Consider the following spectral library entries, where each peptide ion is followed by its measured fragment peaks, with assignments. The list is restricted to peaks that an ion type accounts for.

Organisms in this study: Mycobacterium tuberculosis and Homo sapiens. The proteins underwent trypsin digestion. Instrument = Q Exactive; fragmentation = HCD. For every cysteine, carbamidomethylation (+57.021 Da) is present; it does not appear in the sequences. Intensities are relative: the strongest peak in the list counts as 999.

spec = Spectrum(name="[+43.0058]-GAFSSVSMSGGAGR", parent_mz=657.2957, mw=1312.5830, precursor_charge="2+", masses=[101.035, 112.087, 120.080, 144.076, 158.092, 172.071, 175.118, 215.113, 232.139, 291.144, 319.139, 360.198, 388.159, 406.172, 417.219, 475.188, 504.251, 574.261, 635.292, 722.322, 821.390, 908.423, 977.441, 995.455], heights=[59, 44, 999, 50, 63, 284, 433, 41, 55, 187, 483, 48, 108, 127, 147, 106, 250, 45, 218, 809, 226, 300, 43, 304], assignment=["b1", "R-NH3 immonium", "F immonium", "a2", "y1-NH3", "b2", "y1", "y2-NH3", "y2", "a3", "b3", "y4", "b4-H2O", "b4", "y5", "b5-H2O", "y6", "b6-H2O", "y7", "y8", "y9", "y10", "y11-H2O", "y11"])
Confidence: 85%